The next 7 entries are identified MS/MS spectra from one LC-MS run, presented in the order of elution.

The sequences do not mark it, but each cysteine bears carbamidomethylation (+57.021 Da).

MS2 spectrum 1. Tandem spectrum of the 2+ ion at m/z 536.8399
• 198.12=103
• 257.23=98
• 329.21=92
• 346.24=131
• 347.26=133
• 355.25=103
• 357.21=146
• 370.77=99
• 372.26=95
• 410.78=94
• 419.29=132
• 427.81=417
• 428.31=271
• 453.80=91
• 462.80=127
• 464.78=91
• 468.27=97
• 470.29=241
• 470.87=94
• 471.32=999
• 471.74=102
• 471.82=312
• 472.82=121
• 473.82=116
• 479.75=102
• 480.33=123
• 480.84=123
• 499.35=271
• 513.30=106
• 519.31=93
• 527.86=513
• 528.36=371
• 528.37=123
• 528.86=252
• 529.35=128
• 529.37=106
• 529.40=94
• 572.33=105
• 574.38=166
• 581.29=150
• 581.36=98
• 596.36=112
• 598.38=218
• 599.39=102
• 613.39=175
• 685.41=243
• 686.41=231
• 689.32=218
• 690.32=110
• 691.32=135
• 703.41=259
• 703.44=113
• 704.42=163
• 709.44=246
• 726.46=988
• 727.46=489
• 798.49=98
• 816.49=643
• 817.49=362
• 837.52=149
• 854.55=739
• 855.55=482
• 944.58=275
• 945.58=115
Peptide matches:
1) KKLENLKSL [confident, 99%]
Mass error: +0.0 ppm
Intensity explained: 58%
Backbone bonds with an ion: 7 of 8
Source protein: Acidic leucine-rich nuclear phosphoprotein 32 family member A (ANP32A, P39687)
Marked peaks:
  347.26 y3
  574.38 y5
  703.41 y6
  816.49 y7
  944.58 y8
  257.23 b2
  499.35 b4
  613.39 b5
  726.46 b6
  854.55 b7
  427.81 b7++
  329.21 y3-H2O
  685.41 y6-H2O
  798.49 y7-H2O
  596.36 b5-NH3
  709.44 b6-NH3
  837.52 b7-NH3
  471.32 b8++ or a4
  527.86 precursor-H2O++
  727.46 b6 isotope
  817.49 y7 isotope
  855.55 b7 isotope
  945.58 y8 isotope

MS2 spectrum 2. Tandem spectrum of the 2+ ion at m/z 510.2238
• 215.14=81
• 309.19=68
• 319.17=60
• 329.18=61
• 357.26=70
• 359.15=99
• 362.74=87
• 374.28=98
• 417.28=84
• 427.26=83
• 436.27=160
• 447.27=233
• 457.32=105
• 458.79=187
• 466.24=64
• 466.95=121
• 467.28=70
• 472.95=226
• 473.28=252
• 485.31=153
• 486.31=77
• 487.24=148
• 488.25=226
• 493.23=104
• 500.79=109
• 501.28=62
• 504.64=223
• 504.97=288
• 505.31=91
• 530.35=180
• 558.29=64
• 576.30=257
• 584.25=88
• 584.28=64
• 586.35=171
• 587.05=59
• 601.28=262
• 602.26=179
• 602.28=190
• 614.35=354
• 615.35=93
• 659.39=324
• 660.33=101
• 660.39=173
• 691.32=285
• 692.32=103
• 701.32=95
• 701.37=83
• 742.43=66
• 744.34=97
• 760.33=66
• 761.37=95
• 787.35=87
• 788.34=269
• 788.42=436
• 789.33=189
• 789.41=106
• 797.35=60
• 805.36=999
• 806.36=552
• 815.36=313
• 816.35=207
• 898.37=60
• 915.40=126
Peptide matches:
1) DVNDEKNW [confident, 99%]
Mass error: -2.5 ppm
Intensity explained: 37%
Backbone bonds with an ion: 6 of 7
Source protein: Alpha-1-acid glycoprotein 1 (ORM1, P02763)
Marked peaks:
  319.17 y2
  447.27 y3
  576.30 y4
  691.32 y5
  805.36 y6
  215.14 b2
  329.18 b3
  701.32 b6
  815.36 b7
  558.29 y4-H2O
  788.34 y6-NH3
  427.26 b4-NH3
  797.35 b7-H2O
  787.35 y6-H2O or a7
  501.28 precursor-H2O++
  692.32 y5 isotope
  806.36 y6 isotope
  816.35 b7 isotope

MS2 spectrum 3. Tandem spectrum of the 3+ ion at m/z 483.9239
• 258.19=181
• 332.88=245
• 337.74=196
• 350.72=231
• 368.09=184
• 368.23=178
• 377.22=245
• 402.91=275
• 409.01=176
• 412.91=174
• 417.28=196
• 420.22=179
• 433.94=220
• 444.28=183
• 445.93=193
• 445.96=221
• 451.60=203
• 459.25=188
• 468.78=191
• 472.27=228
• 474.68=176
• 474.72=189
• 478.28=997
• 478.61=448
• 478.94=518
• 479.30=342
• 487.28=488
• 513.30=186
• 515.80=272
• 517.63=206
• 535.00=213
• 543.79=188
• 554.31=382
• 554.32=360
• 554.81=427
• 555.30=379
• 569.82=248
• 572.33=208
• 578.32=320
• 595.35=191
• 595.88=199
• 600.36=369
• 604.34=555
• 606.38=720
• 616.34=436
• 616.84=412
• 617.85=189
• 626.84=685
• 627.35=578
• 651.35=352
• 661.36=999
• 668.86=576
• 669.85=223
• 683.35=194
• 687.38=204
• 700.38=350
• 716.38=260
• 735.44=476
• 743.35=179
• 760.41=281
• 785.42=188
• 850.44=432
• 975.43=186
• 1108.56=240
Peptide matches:
1) KDVGSLDEKMKSL [confident, 99%]
Mass error: -3.2 ppm
Intensity explained: 28%
Backbone bonds with an ion: 8 of 12
Source protein: Protein S100-A13 (S100A13, Q99584)
Marked peaks:
  478.28 y4
  606.38 y5
  735.44 y6
  368.09 y6++
  850.44 y7
  554.31 y10++
  661.36 y12++
  487.28 b5
  600.36 b6
  616.34 b11++
  459.25 a5

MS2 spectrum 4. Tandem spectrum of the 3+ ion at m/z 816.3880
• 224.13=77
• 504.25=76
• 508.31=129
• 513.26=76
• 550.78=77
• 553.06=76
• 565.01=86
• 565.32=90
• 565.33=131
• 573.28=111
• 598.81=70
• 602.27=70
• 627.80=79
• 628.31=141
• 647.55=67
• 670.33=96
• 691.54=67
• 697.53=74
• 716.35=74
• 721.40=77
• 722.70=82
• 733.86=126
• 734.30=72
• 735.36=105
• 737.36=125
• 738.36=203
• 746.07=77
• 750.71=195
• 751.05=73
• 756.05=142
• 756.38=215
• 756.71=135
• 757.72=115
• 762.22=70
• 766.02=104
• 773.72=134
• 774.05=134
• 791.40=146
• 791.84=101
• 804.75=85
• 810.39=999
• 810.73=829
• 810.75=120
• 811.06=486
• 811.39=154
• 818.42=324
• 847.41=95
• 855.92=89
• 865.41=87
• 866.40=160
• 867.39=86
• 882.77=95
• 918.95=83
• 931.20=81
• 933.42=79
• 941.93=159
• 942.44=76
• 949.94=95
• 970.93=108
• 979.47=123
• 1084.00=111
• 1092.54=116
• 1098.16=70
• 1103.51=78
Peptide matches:
1) ENENKIHCTQTLLEGDGPKTY [fairly confident, 90%]
Mass error: -0.5 ppm
Intensity explained: 34%
Backbone bonds with an ion: 12 of 20
Source protein: Cellular retinoic acid-binding protein 1 (CRABP1, P29762)
Marked peaks:
  508.31 y4
  565.33 y5
  737.36 y7
  866.40 y8
  979.47 y9
  1092.54 y10
  773.72 y20+++
  865.41 b7
  513.26 b8++
  627.80 b10++
  791.40 b13++
  855.92 b14++
  941.93 b16++
  970.93 b17++
  722.70 b19+++
  756.38 b20+++
  810.39 precursor-H2O+++
  867.39 y8 isotope

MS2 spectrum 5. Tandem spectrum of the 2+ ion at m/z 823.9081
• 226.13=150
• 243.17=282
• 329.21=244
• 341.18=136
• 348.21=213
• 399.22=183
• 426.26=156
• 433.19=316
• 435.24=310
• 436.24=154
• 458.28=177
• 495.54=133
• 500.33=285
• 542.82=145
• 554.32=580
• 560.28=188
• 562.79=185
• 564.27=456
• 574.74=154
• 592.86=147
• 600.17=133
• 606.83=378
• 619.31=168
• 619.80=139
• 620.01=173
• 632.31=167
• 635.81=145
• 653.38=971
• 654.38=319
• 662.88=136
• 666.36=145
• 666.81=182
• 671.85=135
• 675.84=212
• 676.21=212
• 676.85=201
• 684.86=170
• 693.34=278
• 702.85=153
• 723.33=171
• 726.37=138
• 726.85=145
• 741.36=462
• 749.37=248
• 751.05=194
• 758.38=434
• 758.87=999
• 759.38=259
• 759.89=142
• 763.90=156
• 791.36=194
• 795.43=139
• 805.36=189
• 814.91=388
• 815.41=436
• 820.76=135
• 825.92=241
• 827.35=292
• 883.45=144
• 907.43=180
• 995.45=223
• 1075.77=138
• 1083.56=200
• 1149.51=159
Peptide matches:
1) EKAPQVTESIESSEL [confident, 99%]
Mass error: -1.8 ppm
Intensity explained: 33%
Backbone bonds with an ion: 9 of 14
Source protein: A-kinase anchor protein 12 (AKAP12, Q02952)
Marked peaks:
  348.21 y3
  435.24 y4
  564.27 y5
  329.21 b3
  426.26 b4
  554.32 b5
  653.38 b6
  883.45 b8
  1083.56 b10
  606.83 b11++
  758.38 b14++
  243.17 y2-H2O
  814.91 precursor-H2O++
  654.38 b6 isotope

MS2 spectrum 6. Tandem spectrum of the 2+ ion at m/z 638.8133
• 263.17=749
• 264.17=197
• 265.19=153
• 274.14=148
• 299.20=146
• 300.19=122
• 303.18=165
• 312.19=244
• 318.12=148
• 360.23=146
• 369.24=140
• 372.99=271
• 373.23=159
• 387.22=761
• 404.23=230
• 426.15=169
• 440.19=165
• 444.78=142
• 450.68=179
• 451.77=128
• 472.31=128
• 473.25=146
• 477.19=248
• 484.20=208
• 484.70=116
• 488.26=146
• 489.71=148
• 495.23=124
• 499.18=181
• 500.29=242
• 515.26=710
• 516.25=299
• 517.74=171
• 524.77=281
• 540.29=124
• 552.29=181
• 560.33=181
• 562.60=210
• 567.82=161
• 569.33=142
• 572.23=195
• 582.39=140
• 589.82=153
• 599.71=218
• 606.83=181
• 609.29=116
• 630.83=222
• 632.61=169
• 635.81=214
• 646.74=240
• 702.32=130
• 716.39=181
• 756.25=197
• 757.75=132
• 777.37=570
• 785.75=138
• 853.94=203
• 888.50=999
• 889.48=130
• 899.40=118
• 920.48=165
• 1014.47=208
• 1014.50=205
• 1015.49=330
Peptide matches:
1) SLGEIPAM(ox)AQPF [fairly confident, 90%]
Mass error: -3.8 ppm
Intensity explained: 22%
Backbone bonds with an ion: 4 of 11
Source protein: Glycogenin-1 (GYG1, P46976)
Marked peaks:
  263.17 y2
  609.29 y5
  777.37 y7
  387.22 b4
  500.29 b5
  1014.47 b10
  373.23 y3-H2O
  369.24 b4-H2O
  472.31 a5

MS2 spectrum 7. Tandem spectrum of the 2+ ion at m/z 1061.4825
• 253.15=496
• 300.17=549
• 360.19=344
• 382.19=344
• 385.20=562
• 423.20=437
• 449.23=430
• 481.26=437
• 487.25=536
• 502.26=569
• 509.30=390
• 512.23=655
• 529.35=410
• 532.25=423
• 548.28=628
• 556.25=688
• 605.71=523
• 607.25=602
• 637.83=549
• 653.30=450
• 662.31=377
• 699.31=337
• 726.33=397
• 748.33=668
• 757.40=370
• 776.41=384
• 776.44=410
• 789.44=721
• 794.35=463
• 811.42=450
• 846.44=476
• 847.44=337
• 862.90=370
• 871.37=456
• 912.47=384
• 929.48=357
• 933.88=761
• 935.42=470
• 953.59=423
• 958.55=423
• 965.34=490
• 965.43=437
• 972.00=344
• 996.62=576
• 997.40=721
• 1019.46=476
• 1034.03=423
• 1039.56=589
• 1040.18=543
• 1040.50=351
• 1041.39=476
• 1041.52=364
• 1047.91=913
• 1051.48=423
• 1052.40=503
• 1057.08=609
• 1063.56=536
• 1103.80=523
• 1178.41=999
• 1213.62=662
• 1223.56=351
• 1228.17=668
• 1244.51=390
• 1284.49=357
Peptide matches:
1) ISVAEQFAEEFFAGDVESF [fairly confident, 90%]
Mass error: -3.5 ppm
Intensity explained: 13%
Backbone bonds with an ion: 7 of 18
Source protein: Phosducin (PDC, P20941)
Marked peaks:
  253.15 y2
  382.19 y3
  481.26 y4
  653.30 y6
  871.37 y8
  300.17 b3
  846.44 b8
  757.40 b7-H2O
  1052.40 precursor-H2O++

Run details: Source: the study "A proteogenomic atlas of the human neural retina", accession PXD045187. The sample was taken from Homo sapiens. Experimental condition: material: neural retina; clinical group: healthy (no visual impairment). The protease used was chymotrypsin. Spectrometer: timsTOF Pro 2. Fragment masses are of low resolution, good to about 0.5 m/z.